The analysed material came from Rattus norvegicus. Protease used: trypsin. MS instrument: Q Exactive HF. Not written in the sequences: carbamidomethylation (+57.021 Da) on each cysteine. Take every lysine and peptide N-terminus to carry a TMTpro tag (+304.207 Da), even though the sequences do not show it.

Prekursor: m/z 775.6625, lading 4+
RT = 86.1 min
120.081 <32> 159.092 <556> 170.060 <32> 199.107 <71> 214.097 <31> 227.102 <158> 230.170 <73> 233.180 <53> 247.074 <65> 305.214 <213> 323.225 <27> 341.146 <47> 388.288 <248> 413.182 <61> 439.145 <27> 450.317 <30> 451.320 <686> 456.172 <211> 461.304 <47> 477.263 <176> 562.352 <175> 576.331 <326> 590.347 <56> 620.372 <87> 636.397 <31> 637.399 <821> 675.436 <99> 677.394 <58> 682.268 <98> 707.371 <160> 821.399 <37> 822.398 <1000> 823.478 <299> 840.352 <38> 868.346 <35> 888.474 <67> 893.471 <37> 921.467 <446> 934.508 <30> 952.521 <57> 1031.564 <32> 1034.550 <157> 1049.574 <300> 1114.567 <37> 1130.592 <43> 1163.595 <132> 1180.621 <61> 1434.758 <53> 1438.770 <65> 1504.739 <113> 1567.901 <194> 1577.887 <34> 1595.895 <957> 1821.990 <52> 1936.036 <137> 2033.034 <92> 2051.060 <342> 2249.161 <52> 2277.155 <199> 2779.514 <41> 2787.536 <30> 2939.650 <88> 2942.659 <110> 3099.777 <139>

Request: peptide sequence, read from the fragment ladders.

The precursor, m/z 775.6625 with charge state 4+, has neutral mass 3098.621 Da.

Series: y; read from: C-terminus; start: water plus a proton (19.018):
y1 451.320: +432.302 = K(+304.21)
y2 637.399: +186.079 = W
y3 823.478: +186.079 = W
y4 952.521: +129.043 = E
y5 1049.574: +97.053 = P
y ion 1504.739: +455.165 = unidentified residues
Remaining mass between the last y ion and MH+: 1594.89 = unidentified residues

b ions in order from the N-terminus, measured from a proton (1.007):
b2 477.263: +476.256 = a gap that fits D + G, after taking off the terminal +304.21 (order open)
b3 576.331: +99.068 = V
b4 707.371: +131.040 = M
b5 822.398: +115.027 = D
b6 921.467: +99.069 = V
b7 1034.550: +113.083 = L/I
b8 1163.595: +129.045 = E
b9 1595.895: +432.300 = K(+304.21)
b11 1821.990: +226.095 = a gap that fits E + P (order open)
b12 1936.036: +114.046 = N
b13 2051.060: +115.024 = D
b15 2277.155: +226.095 = a gap that fits E + P (order open)
Subtracting water and the last b ion from MH+: 804.46 = unidentified residues

Reading, N- to C-terminus: <476.256>VMDVLEK<226.095>NDPEWWK (unresolved stretches are given as masses). L is written for L/I.

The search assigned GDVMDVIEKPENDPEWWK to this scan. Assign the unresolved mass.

[TMTpro]-GD accounts for the 476.256 gap (calc. 476.256).
PE accounts for the 226.095 gap (calc. 226.095).
The whole peptide comes to 3098.620 Da, against 3098.621 measured.

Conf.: 0.99
Peak assignments: {"b5": 822.398, "b9": 1595.895, "y2": 637.399, "y1": 451.320, "imm W": 159.092, "b6": 921.467, "b13": 2051.060, "b3": 576.331, "y5": 1049.574, "y3": 823.478, "intact tag": 305.214, "internal PEND": 456.172, "b15": 2277.155, "a9": 1567.901, "b2": 477.263, "internal EK": 562.352, "b4": 707.371, "internal PE": 227.102, "b7": 1034.550, "b12": 1936.036, "b8": 1163.595, "y9": 1504.739, "internal IEK": 675.436, "internal PENDPE": 682.268, "b13-18": 2033.034, "y2-17": 620.372, "internal PE-28": 199.107, "internal MD": 247.074, "internal PEW": 413.182, "y4": 952.521, "a15": 2249.161, "b11": 1821.990, "internal PEN": 341.146, "a6": 893.471, "b9-18": 1577.887, "y5-18": 1031.564, "y4-18": 934.508}